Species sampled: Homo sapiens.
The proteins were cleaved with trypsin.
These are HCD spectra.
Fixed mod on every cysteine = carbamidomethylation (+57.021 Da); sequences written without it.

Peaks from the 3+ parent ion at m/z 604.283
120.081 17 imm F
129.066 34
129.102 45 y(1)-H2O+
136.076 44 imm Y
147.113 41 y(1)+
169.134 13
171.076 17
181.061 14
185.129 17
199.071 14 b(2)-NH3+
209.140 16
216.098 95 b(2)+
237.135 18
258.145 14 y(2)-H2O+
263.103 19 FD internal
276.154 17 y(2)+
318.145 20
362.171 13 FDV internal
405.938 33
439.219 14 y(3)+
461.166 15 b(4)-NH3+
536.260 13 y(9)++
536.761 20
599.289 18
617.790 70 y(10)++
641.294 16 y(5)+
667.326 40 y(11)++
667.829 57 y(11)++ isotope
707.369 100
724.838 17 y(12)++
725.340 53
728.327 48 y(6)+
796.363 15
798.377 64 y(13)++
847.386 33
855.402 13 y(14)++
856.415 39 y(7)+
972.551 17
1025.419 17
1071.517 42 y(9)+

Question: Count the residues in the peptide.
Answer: The peptide is 15 residues long.

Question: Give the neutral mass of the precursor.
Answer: 1809.827 Da. Working: subtract the proton mass 1.00728 from the m/z, then multiply by 3.

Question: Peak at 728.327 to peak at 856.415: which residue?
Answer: The gap comes to 128.088. The residue that fits is lysine (K), residue mass 128.095.

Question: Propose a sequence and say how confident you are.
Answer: TNFDVYSQKSAMYEK, probability 99%